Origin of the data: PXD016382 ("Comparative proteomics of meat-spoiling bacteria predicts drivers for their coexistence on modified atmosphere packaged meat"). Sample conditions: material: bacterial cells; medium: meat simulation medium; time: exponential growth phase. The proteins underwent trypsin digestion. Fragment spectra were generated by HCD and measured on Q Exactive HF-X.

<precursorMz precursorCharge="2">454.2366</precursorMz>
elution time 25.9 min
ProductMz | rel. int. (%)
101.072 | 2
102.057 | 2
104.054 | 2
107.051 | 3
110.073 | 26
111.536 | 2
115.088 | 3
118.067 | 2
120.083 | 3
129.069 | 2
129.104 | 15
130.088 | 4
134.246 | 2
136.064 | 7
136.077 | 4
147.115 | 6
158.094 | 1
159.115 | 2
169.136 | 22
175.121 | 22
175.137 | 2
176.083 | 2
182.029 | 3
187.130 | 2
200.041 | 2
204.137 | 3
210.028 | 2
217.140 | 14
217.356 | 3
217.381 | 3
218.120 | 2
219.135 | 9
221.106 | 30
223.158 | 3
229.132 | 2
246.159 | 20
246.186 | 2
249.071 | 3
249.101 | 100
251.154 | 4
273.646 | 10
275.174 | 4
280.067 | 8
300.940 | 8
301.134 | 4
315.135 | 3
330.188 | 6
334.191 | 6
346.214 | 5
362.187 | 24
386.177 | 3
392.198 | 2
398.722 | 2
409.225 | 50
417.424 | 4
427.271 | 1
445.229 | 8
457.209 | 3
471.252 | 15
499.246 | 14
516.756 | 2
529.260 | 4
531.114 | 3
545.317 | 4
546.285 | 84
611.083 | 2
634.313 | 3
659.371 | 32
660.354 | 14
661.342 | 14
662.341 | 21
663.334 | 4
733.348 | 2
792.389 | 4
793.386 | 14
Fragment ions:
101.072: immonium Q
110.073: immonium H
136.077: immonium Y
158.094: y1-NH3
175.121: y1
221.106: a2
223.158: internal HL-CO
229.132: y2-NH3
246.159: y2
249.101: b2
251.154: internal HL
273.646: y4²⁺
301.134: internal HY
330.188: y5²⁺
334.191: a3
362.187: b3
392.198: y3-NH3
398.722: y6²⁺
409.225: y3
445.229: precursor-H2O²⁺
471.252: a4
499.246: b4
529.260: y4-NH3
546.285: y4
659.371: y5
733.348: b6
Proposed peptides:
#1 [Gln->pyro-Glu]-QHLHYAR | 99%
Modifications: cyclisation to pyroglutamate on the N-terminus
Molecular formula: C41H58N14O10
Intensity explained: 65%
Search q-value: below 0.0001
Protein match: Helix-turn-helix transcriptional regulator (KII88_08650, A0AB35G0Y9)
Residues: 259-265
Residues whose order the peaks leave open: none